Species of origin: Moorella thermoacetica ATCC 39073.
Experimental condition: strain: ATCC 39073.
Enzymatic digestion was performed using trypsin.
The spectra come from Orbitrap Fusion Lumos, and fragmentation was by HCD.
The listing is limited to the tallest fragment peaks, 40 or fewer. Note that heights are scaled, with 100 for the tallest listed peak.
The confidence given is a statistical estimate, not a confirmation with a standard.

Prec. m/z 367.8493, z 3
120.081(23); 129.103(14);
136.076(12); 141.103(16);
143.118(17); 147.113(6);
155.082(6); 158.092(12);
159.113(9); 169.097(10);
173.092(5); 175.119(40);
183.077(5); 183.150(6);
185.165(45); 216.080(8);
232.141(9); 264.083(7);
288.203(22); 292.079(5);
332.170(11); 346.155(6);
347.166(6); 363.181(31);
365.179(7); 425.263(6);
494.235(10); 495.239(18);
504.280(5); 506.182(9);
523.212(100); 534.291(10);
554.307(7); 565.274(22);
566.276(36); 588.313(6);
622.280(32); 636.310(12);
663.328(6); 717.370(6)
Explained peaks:
175.119  y1
288.203  y2
425.263  y3
554.307  y4
717.370  y5
169.097  b2
158.092  y1-NH3
141.103  a2
136.076  imm Y
Proposed sequence: APDTYEHIR (prob. 99%)
Modifications: none; Elemental formula: C48H72N14O16; Explained intensity: 21%; Cleavages seen: 6 of 8